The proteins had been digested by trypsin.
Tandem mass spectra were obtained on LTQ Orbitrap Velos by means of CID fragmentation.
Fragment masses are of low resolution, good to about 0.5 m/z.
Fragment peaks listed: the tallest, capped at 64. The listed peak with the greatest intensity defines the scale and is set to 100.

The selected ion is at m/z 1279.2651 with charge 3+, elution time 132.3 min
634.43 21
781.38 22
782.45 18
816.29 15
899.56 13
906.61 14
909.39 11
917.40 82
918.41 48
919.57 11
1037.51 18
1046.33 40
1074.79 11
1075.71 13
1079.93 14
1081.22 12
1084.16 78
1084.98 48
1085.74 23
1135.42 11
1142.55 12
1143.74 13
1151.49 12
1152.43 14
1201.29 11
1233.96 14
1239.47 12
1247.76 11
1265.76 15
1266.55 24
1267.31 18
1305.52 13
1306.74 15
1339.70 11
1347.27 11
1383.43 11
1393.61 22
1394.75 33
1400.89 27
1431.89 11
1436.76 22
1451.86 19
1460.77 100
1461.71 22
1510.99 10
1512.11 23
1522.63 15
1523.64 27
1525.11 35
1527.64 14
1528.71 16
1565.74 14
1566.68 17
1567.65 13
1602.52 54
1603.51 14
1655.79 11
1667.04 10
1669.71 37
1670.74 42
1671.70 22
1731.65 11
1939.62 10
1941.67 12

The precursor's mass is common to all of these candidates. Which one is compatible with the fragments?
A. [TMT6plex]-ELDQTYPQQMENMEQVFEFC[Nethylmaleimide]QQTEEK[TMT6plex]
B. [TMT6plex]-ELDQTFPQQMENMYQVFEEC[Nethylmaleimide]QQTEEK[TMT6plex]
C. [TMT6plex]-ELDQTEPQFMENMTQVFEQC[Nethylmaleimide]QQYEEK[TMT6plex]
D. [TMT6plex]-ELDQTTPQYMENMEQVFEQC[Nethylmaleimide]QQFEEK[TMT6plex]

It's D: [TMT6plex]-ELDQTTPQYMENMEQVFEQC[Nethylmaleimide]QQFEEK[TMT6plex]. Matched b and y ions stand at 3 for A, 4 for B, 3 for C and 17 for D.

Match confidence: high
Peak labels: 634.43 (y3); 781.38 (y4); 909.39 (y5); 1037.51 (y6); 1393.61 (y8); 1522.63 (y9); 1669.71 (y10); 1266.55 (y17(2+)); 1510.99 (y21(2+)); 816.29 (b5); 917.40 (b6); 1142.55 (b8); 1305.52 (b9); 1436.76 (b10); 1565.74 (b11); 1084.16 (b16(2+)); 918.41 (b6 M+1); 1566.68 (b11 M+1); 1670.74 (y10 M+1)